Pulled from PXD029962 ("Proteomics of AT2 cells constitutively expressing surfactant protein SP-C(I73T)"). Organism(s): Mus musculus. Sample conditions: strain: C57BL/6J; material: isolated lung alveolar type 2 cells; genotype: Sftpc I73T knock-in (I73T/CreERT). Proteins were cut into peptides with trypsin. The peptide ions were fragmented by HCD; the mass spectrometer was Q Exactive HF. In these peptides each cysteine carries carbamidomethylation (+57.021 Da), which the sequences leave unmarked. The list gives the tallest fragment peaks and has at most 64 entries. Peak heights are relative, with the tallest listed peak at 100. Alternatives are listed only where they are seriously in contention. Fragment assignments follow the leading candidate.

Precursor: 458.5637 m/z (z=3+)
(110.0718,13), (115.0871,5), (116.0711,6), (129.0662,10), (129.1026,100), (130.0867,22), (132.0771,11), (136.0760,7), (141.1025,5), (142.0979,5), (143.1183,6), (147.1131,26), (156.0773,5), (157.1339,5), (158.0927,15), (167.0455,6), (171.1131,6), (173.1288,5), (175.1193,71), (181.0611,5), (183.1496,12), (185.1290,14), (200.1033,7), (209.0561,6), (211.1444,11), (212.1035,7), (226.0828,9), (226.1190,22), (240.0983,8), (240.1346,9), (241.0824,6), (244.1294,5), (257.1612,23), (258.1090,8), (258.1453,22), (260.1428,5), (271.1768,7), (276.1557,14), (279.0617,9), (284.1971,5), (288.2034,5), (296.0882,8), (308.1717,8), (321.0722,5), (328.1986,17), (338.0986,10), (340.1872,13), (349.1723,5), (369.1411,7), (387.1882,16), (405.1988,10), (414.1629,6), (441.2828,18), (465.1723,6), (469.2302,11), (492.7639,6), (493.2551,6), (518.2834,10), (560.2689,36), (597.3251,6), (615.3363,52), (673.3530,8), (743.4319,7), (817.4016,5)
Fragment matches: y1 at 147.11, y2 at 276.16, y3 at 405.20, y4 at 518.28, y5 at 615.34, y5²⁺ at 308.17, y6 at 743.43, y1-H2O at 129.10, y1-NH3 at 130.09, y2-H2O at 258.15, y3-H2O at 387.19, y5-H2O at 597.33, y8-H2O²⁺ at 492.76, y8-NH3²⁺ at 493.26, b2-NH3 at 226.08, int PLE at 340.19, int PLEE at 469.23
Hits:
1. NQEQMKPLEEK [high, 99%]
Mods: none; Elemental formula: C57H96N16O21S; Calculated mass: 1372.6657 Da; Precursor mass error: +2.6 ppm; Intensity explained: 41%; Bonds covered: 6 of 10; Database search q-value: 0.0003; Species: Mus musculus; Stretches of unproven order: N1-M5
Likely also present: GSVLPNSDK, 2+, precursor 458.74. Ions: b3 at 244.13, y3 at 349.17, y5 at 560.27, y6 at 673.35